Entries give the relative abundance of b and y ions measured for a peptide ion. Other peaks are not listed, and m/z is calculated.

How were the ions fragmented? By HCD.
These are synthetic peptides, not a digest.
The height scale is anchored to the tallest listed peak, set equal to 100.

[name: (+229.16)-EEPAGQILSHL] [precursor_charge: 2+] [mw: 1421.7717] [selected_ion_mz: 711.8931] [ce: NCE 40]
m/z         I(rel) (%)  ion
1154.63     7           b9
1067.59     14          b8
954.51      33          b7
841.43      100         b6
713.37      24          b5
656.35      30          b4
585.31      5           b3
488.26      50          b2
469.28      4           y4
359.21      17          b1
356.19      20          y3
269.16      50          y2
132.10      1           y1

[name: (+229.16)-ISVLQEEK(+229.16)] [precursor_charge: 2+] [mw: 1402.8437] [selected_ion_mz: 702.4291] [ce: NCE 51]
m/z         I(rel) (%)  ion
875.50      2           y5
770.50      4           b5
762.42      4           y4
642.44      12          b4
634.36      8           y3
529.35      29          b3
505.32      11          y2
430.29      100         b2
376.28      22          y1
343.25      65          b1

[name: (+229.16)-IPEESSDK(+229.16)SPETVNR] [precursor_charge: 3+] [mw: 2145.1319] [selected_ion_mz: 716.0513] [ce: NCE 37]
m/z         I(rel) (%)  ion
1159.66     2           y8
987.48      9           b7
986.52      6           b14^2
929.50      1           b13^2
902.45      71          y14^2
879.96      4           b12^2
872.46      1           b6
853.92      3           y13^2
829.44      5           b11^2
802.41      5           y7
789.40      7           y12^2
785.42      1           b5
724.88      7           y11^2
716.39      100         b9^2
715.37      12          y6
698.39      4           b4
681.36      2           y10^2
672.87      4           b8^2
637.85      2           y9^2
580.34      27          y8^2
569.35      3           b3
489.28      7           y4
388.23      1           y3
343.25      37          b1
289.16      1           y2
175.12      9           y1

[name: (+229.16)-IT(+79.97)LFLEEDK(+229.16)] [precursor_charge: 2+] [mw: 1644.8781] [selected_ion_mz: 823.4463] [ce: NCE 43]
m/z         I(rel) (%)  ion
1122.62     9           y7
1009.54     14          y6
862.47      19          y5
784.42      2           b4
749.39      19          y4
637.35      2           b3
620.35      22          y3
524.27      2           b2
491.30      23          y2
376.28      100         y1
343.25      46          b1

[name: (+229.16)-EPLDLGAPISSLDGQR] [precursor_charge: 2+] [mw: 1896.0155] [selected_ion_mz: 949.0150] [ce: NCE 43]
m/z         I(rel) (%)  ion
1538.82     8           y15
1328.68     3           y13
1213.65     17          y12
1100.57     8           y11
1043.55     3           y10
972.51      12          y9
925.52      15          b7
875.46      1           y8
854.48      17          b6
797.46      5           b5
762.37      4           y7
684.38      41          b4
675.34      3           y6
588.31      2           y5
569.35      5           b3
475.23      4           y4
456.27      9           b2
360.20      100         y3
359.21      64          b1
303.18      3           y2
175.12      25          y1

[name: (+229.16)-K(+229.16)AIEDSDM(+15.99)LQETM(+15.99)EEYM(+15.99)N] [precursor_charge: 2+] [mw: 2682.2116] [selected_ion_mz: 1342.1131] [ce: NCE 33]
m/z         I(rel) (%)  ion
1734.90     12          b11
1477.80     21          b9
1364.71     11          b8
1276.09     7           b17^2
1217.68     64          b7
1202.57     20          b16^2
1121.04     47          b15^2
1102.65     10          b6
1056.52     18          b14^2
1015.62     100         b5
991.99      11          b13^2
949.33      8           y7
918.48      34          b12^2
900.59      34          b4
867.95      49          b11^2
848.28      6           y6
803.43      52          b10^2
739.40      14          b9^2
658.47      21          b2
587.43      32          b1
443.16      40          y3
280.10      42          y2